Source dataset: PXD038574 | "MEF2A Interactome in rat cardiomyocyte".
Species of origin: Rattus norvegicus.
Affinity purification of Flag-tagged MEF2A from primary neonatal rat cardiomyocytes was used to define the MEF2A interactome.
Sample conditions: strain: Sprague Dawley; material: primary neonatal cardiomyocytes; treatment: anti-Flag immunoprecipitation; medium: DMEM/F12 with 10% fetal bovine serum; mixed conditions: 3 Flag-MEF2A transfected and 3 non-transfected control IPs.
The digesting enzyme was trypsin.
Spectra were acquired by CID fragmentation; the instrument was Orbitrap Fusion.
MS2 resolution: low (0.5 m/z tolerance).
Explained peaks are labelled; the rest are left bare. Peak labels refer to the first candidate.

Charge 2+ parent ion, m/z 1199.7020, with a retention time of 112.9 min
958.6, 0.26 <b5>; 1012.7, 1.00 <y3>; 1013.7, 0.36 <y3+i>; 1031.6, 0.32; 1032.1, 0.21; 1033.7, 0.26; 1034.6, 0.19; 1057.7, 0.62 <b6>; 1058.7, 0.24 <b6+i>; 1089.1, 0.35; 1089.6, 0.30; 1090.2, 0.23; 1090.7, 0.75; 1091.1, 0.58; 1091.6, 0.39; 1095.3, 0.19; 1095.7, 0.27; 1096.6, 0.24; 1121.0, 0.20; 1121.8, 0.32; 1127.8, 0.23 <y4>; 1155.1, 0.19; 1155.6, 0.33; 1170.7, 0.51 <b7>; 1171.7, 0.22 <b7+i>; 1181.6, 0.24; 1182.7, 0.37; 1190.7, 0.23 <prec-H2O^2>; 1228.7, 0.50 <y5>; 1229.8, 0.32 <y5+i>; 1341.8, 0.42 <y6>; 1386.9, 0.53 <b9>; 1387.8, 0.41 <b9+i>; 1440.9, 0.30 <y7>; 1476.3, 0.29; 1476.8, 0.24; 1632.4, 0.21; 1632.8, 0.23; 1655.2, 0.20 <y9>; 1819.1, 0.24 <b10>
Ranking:
1. (+304.21)-YLYTLVITDK(+304.21)EK(+304.21) (99%)
PTMs: an iTRAQ 8-plex tag on the N-terminus, an iTRAQ 8-plex tag on K10 and an iTRAQ 8-plex tag on K12 | Formula: C91[13C]21H184N23[15N]3O30 | Precursor error: -16.4 ppm | Explained intensity: 49% | Backbone bonds with an ion: 7 of 11